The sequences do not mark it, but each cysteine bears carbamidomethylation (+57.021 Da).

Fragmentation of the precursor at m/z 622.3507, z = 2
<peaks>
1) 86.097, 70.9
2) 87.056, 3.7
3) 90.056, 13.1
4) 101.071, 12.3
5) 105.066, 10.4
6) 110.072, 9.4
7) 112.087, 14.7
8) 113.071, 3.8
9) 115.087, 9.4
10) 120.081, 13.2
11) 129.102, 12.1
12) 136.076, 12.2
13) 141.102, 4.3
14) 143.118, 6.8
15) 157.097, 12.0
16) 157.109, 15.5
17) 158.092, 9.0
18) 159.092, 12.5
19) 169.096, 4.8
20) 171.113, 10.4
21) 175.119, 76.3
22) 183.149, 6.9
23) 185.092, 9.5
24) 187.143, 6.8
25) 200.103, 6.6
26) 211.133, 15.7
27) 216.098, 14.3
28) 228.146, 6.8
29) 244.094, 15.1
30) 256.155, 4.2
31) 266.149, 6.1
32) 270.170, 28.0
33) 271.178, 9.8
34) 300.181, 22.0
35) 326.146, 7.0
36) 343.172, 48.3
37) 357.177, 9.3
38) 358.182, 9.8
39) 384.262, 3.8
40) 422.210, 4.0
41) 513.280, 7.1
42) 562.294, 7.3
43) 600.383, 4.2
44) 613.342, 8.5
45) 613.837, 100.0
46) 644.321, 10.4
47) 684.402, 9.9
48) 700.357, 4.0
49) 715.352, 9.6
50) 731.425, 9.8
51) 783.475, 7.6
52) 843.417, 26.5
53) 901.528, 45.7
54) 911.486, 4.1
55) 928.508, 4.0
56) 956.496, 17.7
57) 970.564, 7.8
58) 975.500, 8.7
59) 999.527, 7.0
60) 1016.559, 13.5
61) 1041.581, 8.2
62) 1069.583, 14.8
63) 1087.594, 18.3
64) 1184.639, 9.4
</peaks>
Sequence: RADAVMAQLLR - 50%; alternatively RADAVMAQLIR - 50%
Measured neutral mass: 1242.687 Da
Fragment matches (first sequence): 175.119: y1+ +R | 600.383: y5+ | 731.425: y6+ +M | 901.528: y8+ +AV | 1016.559: y9+ +D | 1087.594: y10+ +A | 228.146: b2+ +RA | 343.172: b3+ +D | 513.280: b5+ +AV | 644.321: b6+ +M | 715.352: b7+ +A | 358.182: b7++ | 843.417: b8+ +Q | 422.210: b8++ | 956.496: b9+ +L | 1069.583: b10+ +L | 157.109: y1-H2O+ | 158.092: y1-NH3+ | 271.178: y2-NH3+ | 384.262: y3-NH3+ | 999.527: y9-NH3+ | 326.146: b3-NH3+ | 928.508: a9+ | 613.342: precursor-H2O++ | 613.837: precursor-NH3++ | 143.118: int. AV-CO | 171.113: int. AV | 200.103: int. AQ | 357.177: int. ADAV | 86.097: imm. L/I | 101.071: imm. Q | 112.087: imm. R-NH3

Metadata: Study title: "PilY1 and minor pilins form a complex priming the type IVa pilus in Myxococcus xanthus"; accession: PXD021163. Sample origin: Myxococcus xanthus DK 1622. Sample details: strain: DK1622 derivative. Peptides were produced with trypsin as the protease. Measurements were performed with Q Exactive as the instrument.